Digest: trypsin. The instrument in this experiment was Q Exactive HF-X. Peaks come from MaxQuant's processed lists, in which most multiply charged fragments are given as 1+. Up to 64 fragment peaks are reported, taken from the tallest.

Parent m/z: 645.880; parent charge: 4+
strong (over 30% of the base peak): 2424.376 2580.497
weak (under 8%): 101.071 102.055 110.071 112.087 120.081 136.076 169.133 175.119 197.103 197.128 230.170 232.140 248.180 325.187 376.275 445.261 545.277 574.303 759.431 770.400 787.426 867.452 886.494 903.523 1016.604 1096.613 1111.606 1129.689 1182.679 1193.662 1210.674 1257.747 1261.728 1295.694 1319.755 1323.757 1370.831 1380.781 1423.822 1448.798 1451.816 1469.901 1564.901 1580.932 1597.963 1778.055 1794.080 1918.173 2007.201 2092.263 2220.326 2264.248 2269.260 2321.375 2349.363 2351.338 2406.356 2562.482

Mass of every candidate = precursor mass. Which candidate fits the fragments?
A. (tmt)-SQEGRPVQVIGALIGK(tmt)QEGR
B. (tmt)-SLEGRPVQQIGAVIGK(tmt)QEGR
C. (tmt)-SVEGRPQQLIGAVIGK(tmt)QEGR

Result: A, (tmt)-SQEGRPVQVIGALIGK(tmt)QEGR. A count of matched b and y ions gives 23 for A, 10 for B and 12 for C.

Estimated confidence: firm, 99%
Identified fragments:
m/z 101.071: imm Q
m/z 102.055: imm E
m/z 112.087: imm R-17
m/z 175.119: y(1)
m/z 230.170: intact tag
m/z 232.140: y(2)
m/z 325.187: int PVQ
m/z 445.261: b(2)
m/z 574.303: b(3)
m/z 759.431: a(5)
m/z 770.400: b(5)-17
m/z 787.426: b(5)
m/z 867.452: b(6)-17
m/z 886.494: y(6)-17
m/z 903.523: y(6)
m/z 1016.604: y(7)
m/z 1111.606: b(8)
m/z 1129.689: y(8)
m/z 1182.679: a(9)
m/z 1210.674: b(9)
m/z 1257.747: y(10)
m/z 1323.757: b(10)
m/z 1370.831: y(11)
m/z 1380.781: b(11)
m/z 1423.822: a(12)
m/z 1451.816: b(12)
m/z 1469.901: y(12)
m/z 1564.901: b(13)
m/z 1580.932: y(13)-17
m/z 1597.963: y(13)
m/z 1794.080: y(15)
m/z 2007.201: y(17)
m/z 2092.263: b(16)
m/z 2220.326: b(17)
m/z 2321.375: a(18)
m/z 2349.363: b(18)
m/z 2580.497: precursor